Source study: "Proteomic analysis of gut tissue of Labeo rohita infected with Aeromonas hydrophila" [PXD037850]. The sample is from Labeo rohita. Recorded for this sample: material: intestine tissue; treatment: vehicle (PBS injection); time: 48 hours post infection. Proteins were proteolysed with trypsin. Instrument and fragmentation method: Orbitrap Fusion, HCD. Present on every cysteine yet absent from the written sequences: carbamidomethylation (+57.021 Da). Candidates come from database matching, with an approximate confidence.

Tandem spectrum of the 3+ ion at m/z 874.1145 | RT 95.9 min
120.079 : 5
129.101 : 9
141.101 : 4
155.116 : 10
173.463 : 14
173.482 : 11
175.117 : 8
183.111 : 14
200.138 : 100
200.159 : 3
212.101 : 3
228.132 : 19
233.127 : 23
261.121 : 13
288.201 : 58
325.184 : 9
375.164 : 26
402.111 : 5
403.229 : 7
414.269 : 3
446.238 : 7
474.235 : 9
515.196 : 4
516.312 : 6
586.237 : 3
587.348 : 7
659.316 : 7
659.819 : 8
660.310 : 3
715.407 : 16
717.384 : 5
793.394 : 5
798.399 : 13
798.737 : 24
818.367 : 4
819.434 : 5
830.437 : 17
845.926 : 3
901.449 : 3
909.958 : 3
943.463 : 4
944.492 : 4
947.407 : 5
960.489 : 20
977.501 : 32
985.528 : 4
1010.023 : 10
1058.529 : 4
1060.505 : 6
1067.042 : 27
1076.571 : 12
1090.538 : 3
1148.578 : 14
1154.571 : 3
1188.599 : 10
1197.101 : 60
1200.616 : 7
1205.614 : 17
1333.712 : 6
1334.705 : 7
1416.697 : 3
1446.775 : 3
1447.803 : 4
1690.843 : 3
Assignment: NLPYNVTQDELKEVFDQAIDIR
Reliability: very strong, 99%
Mods: none
Molecular formula: C116H182N30O39
Calculated monoisotopic mass: 2619.3180 Da
Mass error: +1.4 ppm
Cleavages seen: 19 of 21
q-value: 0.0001
Neutral mass: 2619.322 Da
Identified fragments: 175.117 [y1 +R], 288.201 [y2 +I], 403.229 [y3 +D], 516.312 [y4 +I], 587.348 [y5 +A], 715.407 [y6 +Q], 830.437 [y7 +D], 977.501 [y8 +F], 1076.571 [y9 +V], 1205.614 [y10 +E], 1333.712 [y11 +K], 1446.775 [y12 +L], 1690.843 [y14 +DE], 845.926 [y14++], 909.958 [y15++ +Q], 960.489 [y16++ +T], 1010.023 [y17++ +V], 1067.042 [y18++ +N], 1148.578 [y19++ +Y], 1197.101 [y20++ +P], 798.399 [y20+++], 228.132 [b2 +NL], 325.184 [b3 +P], 1188.599 [y10-NH3], 901.449 [y15-NH3++], 1058.529 [y18-NH3++], 200.138 [a2], 233.127 [int PY-CO], 261.121 [int PY], 375.164 [int PYN], 474.235 [int PYNV], 120.079 [immonium F], 798.737 [y20+++ 13C], 1334.705 [y11 13C]